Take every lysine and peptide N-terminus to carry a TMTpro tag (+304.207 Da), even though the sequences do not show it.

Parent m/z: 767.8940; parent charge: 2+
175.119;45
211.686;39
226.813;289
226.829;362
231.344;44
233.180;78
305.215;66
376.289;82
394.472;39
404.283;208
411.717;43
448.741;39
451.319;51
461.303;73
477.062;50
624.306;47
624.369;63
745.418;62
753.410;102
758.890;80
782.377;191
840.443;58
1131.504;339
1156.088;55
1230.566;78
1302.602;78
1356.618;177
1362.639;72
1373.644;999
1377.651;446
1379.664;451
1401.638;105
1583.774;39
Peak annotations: 175.119 = y1, 624.306 = y5, 782.377 = y7, 1131.504 = y10, 404.283 = b1, 461.303 = b2, 624.369 = b3, 753.410 = b4, 840.443 = b5, 376.289 = a1, 758.890 = prec-H2O^2+, 305.215 = cleaved tag
Matches:
* VGYESASQFSR: 0.99
Modified residues: only the fixed ones; Molecular formula: C61[13C]7H104N16[15N]2O22; Theoretical neutral mass: 1533.7748 Da; Precursor mass error: -0.9 ppm; Bonds covered: 7 of 10; Order not fixed by the main ion series: S7-S10

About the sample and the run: Digested with trypsin. Which instrument? Orbitrap Fusion Lumos.